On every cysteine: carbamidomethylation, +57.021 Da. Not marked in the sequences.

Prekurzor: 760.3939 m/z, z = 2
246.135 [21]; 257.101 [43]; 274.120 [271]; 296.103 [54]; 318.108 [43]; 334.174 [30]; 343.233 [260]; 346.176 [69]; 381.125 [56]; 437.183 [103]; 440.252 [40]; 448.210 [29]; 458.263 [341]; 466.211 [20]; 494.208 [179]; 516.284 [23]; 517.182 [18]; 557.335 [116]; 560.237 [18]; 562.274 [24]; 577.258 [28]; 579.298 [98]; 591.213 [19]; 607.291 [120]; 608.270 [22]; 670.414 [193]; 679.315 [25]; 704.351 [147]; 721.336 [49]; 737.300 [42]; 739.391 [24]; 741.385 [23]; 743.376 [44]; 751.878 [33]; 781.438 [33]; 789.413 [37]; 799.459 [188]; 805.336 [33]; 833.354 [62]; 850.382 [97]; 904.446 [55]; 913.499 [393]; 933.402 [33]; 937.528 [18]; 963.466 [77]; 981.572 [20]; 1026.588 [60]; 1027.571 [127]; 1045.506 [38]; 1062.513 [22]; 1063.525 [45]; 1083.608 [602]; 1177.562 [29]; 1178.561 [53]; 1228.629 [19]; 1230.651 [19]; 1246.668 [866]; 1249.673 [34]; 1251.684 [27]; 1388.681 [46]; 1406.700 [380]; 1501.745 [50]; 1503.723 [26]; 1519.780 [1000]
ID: LCYGLNELVDPVK
Confidence in the match: firm, 99%
Modified residues: only the fixed ones; Calculated monoisotopic mass: 1518.7752 Da; Matched intensity: 81%; Cleavages seen: 10 of 12; Precursor neutral mass: 1518.773 Da; Order not fixed by the main ion series: P11-K13
Ion assignments:
| m/z | ion |
|---|---|
| 274.120 | b2 |
| 334.174 | int(YGL) |
| 343.233 | y3 |
| 381.125 | int(CYG) |
| 437.183 | b3 |
| 440.252 | y4-H2O |
| 458.263 | y4 |
| 466.211 | a4 |
| 494.208 | b4 |
| 557.335 | y5 |
| 579.298 | a5 |
| 607.291 | b5 |
| 670.414 | y6 |
| 721.336 | b6 |
| 751.878 | parent-NH3^2 |
| 781.438 | y7-H2O |
| 799.459 | y7 |
| 833.354 | b7-NH3 |
| 850.382 | b7 |
| 913.499 | y8 |
| 963.466 | b8 |
| 1026.588 | y9 |
| 1045.506 | b9-NH3 |
| 1083.608 | y10 |
| 1177.562 | b10 |
| 1246.668 | y11 |
| 1388.681 | y12-H2O |
| 1406.700 | y12 |
| 1519.780 | parent |

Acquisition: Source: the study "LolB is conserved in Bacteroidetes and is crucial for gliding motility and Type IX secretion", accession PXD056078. The sample was sourced from Flavobacterium johnsoniae. The enzyme used for digestion was trypsin. The instrument used was timsTOF Pro.